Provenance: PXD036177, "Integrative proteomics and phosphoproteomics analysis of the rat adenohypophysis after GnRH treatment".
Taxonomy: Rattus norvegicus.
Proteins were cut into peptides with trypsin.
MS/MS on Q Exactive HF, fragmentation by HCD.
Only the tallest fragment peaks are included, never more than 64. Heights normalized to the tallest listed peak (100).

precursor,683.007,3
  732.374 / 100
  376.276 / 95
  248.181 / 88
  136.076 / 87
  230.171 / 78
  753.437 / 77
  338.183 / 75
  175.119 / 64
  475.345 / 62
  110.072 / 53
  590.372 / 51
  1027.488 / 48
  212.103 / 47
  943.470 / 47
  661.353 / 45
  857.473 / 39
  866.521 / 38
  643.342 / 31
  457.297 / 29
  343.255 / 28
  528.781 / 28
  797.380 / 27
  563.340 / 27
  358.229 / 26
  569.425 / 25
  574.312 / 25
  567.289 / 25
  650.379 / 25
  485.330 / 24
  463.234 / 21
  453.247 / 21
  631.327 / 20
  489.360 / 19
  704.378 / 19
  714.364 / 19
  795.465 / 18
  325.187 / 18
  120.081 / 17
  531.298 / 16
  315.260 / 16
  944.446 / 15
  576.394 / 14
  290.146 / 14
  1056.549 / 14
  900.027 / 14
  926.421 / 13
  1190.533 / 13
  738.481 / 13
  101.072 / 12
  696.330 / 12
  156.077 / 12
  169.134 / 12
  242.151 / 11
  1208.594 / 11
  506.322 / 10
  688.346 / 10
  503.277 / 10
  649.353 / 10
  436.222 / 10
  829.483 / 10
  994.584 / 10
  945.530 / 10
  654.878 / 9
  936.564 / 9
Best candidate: [TMT6plex]-SWASPVYTETEGTFSR
Estimated confidence: very high, 99%
Modified residues: a TMT 6/10/11-plex tag on the N-terminus
Calculated monoisotopic mass: 2045.9897 Da
Observed mass: 2045.999 Da
Annotation: 120.081 is F immonium; 136.076 is Y immonium; 175.119 is y1; 230.171 is intact tag; 503.277 is b2; 567.289 is y5; 643.342 is b4-H2O; 661.353 is b4; 696.330 is y6; 797.380 is y7; 829.483 is a6; 857.473 is b6; 926.421 is y8; 1190.533 is y10